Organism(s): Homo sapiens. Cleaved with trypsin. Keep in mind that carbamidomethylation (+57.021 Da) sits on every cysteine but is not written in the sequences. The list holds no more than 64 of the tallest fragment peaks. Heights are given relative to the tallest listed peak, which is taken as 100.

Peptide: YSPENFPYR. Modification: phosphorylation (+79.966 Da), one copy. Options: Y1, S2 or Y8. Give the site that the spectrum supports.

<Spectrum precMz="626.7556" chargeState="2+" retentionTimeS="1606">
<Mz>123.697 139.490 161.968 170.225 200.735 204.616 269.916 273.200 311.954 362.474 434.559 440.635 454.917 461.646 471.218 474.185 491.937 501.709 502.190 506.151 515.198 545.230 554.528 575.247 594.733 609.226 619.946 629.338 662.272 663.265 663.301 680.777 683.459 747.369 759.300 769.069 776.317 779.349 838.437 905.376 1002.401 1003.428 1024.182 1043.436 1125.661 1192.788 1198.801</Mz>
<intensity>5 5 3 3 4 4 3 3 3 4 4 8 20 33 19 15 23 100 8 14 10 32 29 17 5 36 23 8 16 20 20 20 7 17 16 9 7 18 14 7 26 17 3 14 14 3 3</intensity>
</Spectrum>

Take y7^2+ at 501.709, y4 at 662.272 and y7 at 1002.401: this evidence fits Y8 and not S2. Localization to Y8 is in line with y7^2+ at 501.709, y8^2+ at 545.230 and y7 at 1002.401; localization to Y1 is not. The modification sits at Y8, so the peptide is YSPENFPY[+79.9663]R.

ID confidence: firm
Peak assignments:
y3: 515.198
y4: 662.272
y5: 776.317
y7: 1002.401
y7^2+: 501.709
y8^2+: 545.230
y5-NH3: 759.300